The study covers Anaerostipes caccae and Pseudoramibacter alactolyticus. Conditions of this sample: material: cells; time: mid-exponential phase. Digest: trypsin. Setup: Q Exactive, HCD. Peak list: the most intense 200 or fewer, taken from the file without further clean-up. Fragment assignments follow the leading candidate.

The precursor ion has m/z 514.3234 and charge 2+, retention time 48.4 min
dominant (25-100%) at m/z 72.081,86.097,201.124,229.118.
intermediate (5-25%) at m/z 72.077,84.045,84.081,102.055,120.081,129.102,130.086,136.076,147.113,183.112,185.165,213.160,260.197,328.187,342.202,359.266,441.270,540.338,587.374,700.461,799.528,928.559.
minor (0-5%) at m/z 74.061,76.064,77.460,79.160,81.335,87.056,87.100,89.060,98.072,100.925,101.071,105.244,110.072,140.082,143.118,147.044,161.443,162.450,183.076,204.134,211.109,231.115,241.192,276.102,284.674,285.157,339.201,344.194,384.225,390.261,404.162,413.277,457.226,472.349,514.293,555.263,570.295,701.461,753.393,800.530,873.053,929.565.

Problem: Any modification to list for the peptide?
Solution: None to report.

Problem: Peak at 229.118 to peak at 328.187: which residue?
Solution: Gap: 99.069 | Match: valine (V) | Residue mass: 99.068

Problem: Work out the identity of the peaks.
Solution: [(72.081, "imm V"), (86.097, "imm L/I"), (201.124, "a2"), (229.118, "b2"), (799.528, "y7"), (129.102, "y1-H2O"), (328.187, "b3"), (102.055, "imm E"), (700.461, "y6"), (441.270, "b4"), (587.374, "y5"), (260.197, "y2"), (84.045, "imm E-H2O"), (84.081, "imm K-NH3"), (147.113, "y1"), (359.266, "y3"), (342.202, "internal EVL"), (185.165, "internal VL-CO"), (213.160, "internal VL"), (130.086, "y1-NH3"), (472.349, "y4"), (800.530, "y7 isotope"), (413.277, "a4"), (701.461, "y6 isotope"), (211.109, "b2-H2O"), (87.100, "imm L/I isotope"), (457.226, "internal EVLD")]

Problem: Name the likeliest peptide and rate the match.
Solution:
* VEVLDIVLK - 0.99

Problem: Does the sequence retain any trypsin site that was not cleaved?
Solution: There are none.

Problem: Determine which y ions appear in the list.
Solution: y1, y2, y3, y4, y5, y6 and y7.

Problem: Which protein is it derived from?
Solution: Electron transfer flavoprotein FAD-binding domain protein (etfA, B0MCR0, Anaerostipes caccae), residues 259 to 267.

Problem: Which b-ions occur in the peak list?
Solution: b2, b3 and b4.